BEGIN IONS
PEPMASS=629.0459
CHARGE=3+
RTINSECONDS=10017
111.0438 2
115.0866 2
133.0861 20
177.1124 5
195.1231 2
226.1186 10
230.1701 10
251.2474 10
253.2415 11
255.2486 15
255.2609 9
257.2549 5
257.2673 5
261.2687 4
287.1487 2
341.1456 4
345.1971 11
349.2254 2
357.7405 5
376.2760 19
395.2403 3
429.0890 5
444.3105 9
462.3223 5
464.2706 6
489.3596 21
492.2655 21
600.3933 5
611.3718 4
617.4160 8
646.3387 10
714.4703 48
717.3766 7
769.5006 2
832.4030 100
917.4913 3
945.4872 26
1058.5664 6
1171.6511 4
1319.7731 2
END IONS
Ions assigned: 832.4030 [b6+], 714.4703 [y4+], 945.4872 [b7+], 492.2655 [b2+], 489.3596 [y2+], 376.2760 [y1+], 345.1971 [b1+], 646.3387 [b4+], 230.1701 [cleaved tag], 226.1186 [internal-PQ], 617.4160 [y3+], 717.3766 [b5+], 464.2706 [a2+], 1058.5664 [b8+], 600.3933 [y3-NH3+], 357.7405 [y4++], 341.1456 [internal-PGAD], 1171.6511 [b9+], 917.4913 [a7+], 349.2254 [y4-NH3++]
Candidates, best first:
* (tmt)-DFPGADIIIPQIK(tmt) | 99%
Mods: a TMT 6/10/11-plex tag on the N-terminus and a TMT 6/10/11-plex tag on K13 | Calculated monoisotopic mass: 1884.1126 Da | Precursor mass error: +1.7 ppm | Matched intensity: 72% | Bonds covered: 11 of 12 | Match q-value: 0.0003 | Residues the ladder does not order: P3-G4

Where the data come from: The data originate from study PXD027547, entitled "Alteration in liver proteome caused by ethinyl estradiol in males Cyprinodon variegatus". Organism(s): Cyprinodon variegatus. Sample details: run type: fraction series; material: liver; sex: male; TMT mix: 5 ethinyl estradiol 100 ng/L pools and 5 solvent control (DMSO) pools; time: 7 days exposure. Digest: trypsin. These spectra were measured on LTQ Orbitrap Elite.